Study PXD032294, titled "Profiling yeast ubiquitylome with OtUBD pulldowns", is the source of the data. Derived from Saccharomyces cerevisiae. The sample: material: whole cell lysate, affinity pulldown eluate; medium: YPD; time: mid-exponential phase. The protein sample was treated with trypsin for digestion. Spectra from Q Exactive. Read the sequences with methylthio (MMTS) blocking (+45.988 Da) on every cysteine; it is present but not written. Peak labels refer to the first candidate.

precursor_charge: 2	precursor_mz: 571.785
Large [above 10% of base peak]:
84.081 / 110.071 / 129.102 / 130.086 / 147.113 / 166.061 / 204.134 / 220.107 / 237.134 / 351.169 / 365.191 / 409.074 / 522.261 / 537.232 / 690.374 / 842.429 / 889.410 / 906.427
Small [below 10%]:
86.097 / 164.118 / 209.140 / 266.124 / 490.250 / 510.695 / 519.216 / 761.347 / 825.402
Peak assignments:
- y1, 147.113
- y2, 204.134
- y3, 351.169
- y5, 537.232
- y8, 906.427
- b2, 237.134
- b3, 365.191
- y1-H2O, 129.102
- y1-NH3, 130.086
- y7-NH3, 761.347
- y8-CH4SO, 842.429
- y8-NH3, 889.410
- a2, 209.140
- int HQ, 266.124
- K-NH3 immonium, 84.081
- L/I immonium, 86.097
- H immonium, 110.071
Proposed peptides:
1) VHQQIADM[Oxidation]GK 99%
PTMs: oxidation on M8; Molecular formula: C47H79N15O16S; Calculated monoisotopic mass: 1141.5550 Da; Cleavages seen: 6 of 9; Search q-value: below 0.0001; Measured neutral mass: 1141.555 Da